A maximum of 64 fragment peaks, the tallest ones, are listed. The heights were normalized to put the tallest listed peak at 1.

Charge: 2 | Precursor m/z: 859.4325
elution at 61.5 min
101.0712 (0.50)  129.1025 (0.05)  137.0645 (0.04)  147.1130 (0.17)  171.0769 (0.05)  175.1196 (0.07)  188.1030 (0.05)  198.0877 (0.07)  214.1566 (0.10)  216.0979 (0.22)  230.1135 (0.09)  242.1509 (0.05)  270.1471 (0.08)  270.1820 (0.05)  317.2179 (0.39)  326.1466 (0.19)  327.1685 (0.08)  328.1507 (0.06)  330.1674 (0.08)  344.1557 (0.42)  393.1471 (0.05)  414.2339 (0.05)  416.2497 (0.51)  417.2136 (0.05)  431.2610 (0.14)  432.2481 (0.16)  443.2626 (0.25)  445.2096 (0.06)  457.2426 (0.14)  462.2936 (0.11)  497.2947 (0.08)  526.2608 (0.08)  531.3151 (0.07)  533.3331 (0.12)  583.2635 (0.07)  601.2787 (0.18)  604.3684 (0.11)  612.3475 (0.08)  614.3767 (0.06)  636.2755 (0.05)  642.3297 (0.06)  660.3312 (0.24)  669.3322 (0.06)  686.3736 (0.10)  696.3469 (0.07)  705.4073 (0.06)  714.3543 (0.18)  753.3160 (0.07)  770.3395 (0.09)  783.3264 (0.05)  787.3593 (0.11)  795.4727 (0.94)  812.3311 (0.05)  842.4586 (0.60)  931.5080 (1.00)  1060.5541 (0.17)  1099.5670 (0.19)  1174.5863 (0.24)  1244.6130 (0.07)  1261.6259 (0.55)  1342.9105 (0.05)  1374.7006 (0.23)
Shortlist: {"NTQLSNEPETAATTIK": 0.99}
Modifications: none
Matched intensity: 49%
Cleavages seen: 11 of 15
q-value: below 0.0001
Residues whose order the peaks leave open: N1-T2, P8-E9, T13-I15
Fragment annotation: {"931.5080": "y9+", "1261.6259": "y12+", "101.0712": "imm. Q", "344.1557": "b3+", "1174.5863": "y11+", "1374.7006": "y13+", "216.0979": "b2+", "326.1466": "b3-H2O+", "147.1130": "y1+", "1060.5541": "y10+", "457.2426": "b4+", "533.3331": "y5+", "787.3593": "b7+", "462.2936": "y4+", "604.3684": "y6+", "214.1566": "int QL-CO", "230.1135": "int TQ", "770.3395": "b7-NH3+", "526.2608": "b5-H2O+", "198.0877": "b2-H2O+", "1244.6130": "y12-NH3+", "705.4073": "y7+", "328.1507": "int PET", "188.1030": "a2+", "242.1509": "int QL", "129.1025": "y1-H2O+"}

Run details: Digested with trypsin. Fragmentation mode: HCD.